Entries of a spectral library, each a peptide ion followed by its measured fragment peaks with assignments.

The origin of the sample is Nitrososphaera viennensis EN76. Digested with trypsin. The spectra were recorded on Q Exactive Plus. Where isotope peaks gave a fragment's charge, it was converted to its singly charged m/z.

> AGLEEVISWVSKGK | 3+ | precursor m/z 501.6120
106.742 [18]  129.103 [34][y1-H2O]  143.118 [22][internal-GL-CO]  144.666 [13]  147.113 [14][y1]  159.092 [21][immonium W]  171.113 [16][internal-GL]  204.135 [25][y2]
239.341 [13]  259.093 [34][internal-EE]  260.195 [14]  358.160 [24][internal-EEV]  419.261 [27][y4]  484.311 [57]  518.327 [48][y5]  704.409 [31][y6]
791.441 [100][y7]  904.520 [61][y8]  1009.712 [16]  1312.051 [15]
Estimated confidence: 99%

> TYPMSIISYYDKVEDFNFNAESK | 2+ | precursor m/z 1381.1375
191.352 [5]  201.106 [6][internal-PM-CO]  223.358 [5]  229.100 [20][internal-PM]  229.123 [5]  234.144 [37][y2]  237.123 [37][a2]  258.138 [5]
265.119 [13][b2]  298.122 [13][internal-PMS-H2O]  306.100 [5]  316.132 [40][internal-PMS]  324.199 [6]  362.168 [14][b3]  363.187 [9][y3]  389.931 [7]
401.222 [11]  411.206 [28]  429.214 [37][internal-PMSI]  434.222 [17][y4]  475.201 [5][b4-H2O]  531.239 [5][y5-NH3]  542.302 [28][internal-PMSII]  548.268 [25][y5]
549.258 [7]  675.317 [42][b6-H2O]  693.319 [6][b6]  695.330 [10][y6]  788.404 [7][b7-H2O]  809.372 [14][y7]  853.414 [6]  956.447 [18][y8]
1071.485 [14][y9]  1072.461 [8]  1200.510 [12][y10]  1201.528 [13]  1299.595 [12][y11]  1300.573 [22]  1304.733 [6]  1427.658 [12][y12]
1428.687 [16]  1542.716 [11][y13]  1562.760 [11]  1690.749 [7]  1705.781 [10][y14]  1706.763 [26]  1869.810 [23]  1955.854 [22][y16]
1956.882 [67]  1957.847 [26]  1962.829 [7]  2068.930 [44][y17]  2070.982 [13]  2497.153 [100][y21]  2761.281 [82]
Estimated confidence: 99%

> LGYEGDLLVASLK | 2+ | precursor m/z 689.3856
97.416 [1]  120.081 [7]  129.102 [6][y1-H2O]  130.086 [1][y1-NH3]  136.076 [100][immonium Y]  143.118 [3][a2]  147.112 [5][y1]  157.134 [2]
171.113 [10][b2]  175.086 [3]  193.097 [11][internal-GY-CO]  221.092 [7][internal-GY]  223.321 [1]  260.197 [3][y2]  265.118 [9][internal-YE-CO]  286.139 [1][internal-GDL]
289.156 [1]  293.113 [12][internal-YE]  306.160 [2]  334.176 [7][b3]  347.227 [9][y3]  350.132 [4][internal-GYE]  399.226 [1][internal-GDLL]  400.187 [1]
418.265 [17][y4]  435.224 [1][a4]  463.220 [2][b4]  517.332 [11][y5]  630.423 [8][y6]  656.365 [2]  743.499 [8][y7]  858.523 [4][y8]
915.550 [41][y9]  1026.571 [3][y10-H2O]  1044.589 [25][y10]  1207.644 [5][y11]  1264.677 [10][y12]
Estimated confidence: 99%